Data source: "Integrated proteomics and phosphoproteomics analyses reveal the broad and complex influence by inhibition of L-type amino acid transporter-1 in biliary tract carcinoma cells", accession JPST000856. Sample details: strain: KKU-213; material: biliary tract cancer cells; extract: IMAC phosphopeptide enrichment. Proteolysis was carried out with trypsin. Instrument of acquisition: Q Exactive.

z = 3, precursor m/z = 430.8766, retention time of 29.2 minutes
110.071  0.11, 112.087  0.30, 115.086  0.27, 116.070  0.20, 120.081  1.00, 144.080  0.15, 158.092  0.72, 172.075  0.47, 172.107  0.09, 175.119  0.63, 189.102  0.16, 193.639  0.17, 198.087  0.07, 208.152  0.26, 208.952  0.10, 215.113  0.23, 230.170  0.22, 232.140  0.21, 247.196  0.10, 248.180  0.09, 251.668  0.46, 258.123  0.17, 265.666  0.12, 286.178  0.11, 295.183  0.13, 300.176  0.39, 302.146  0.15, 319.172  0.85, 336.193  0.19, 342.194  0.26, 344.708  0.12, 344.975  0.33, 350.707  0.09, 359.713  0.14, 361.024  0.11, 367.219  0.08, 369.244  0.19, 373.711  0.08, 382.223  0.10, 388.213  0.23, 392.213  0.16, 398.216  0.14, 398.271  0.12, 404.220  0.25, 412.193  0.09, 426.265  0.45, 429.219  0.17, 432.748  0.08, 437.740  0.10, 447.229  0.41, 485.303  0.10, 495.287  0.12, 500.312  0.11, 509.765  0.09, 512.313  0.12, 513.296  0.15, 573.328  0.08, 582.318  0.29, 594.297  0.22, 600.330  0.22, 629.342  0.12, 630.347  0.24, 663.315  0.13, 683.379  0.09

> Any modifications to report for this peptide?
Affirmative: a TMT 6/10/11-plex tag on the N-terminus and phosphorylation on S4.

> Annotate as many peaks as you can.
mz,ion
175.119,y1
232.140,y2
319.172,y3
447.229,y4
594.297,y5
193.639,b1++
265.666,b3++
158.092,y1-NH3
215.113,y2-NH3
302.146,y3-NH3
429.219,y4-H2O
663.315,y6-H3PO4
426.265,b2-NH3
512.313,b3-H2O
513.296,b3-NH3
300.176,b4-H3PO4++
373.711,b5-H3PO4++
437.740,b6-H3PO4++
509.765,b8-H3PO4++
398.216,prec-H3PO4+++
112.087,immonium R-NH3
120.081,immonium F
230.170,tag ion

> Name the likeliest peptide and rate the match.
[TMT6plex]-RGSS[Phospho]FQSGR (very strong)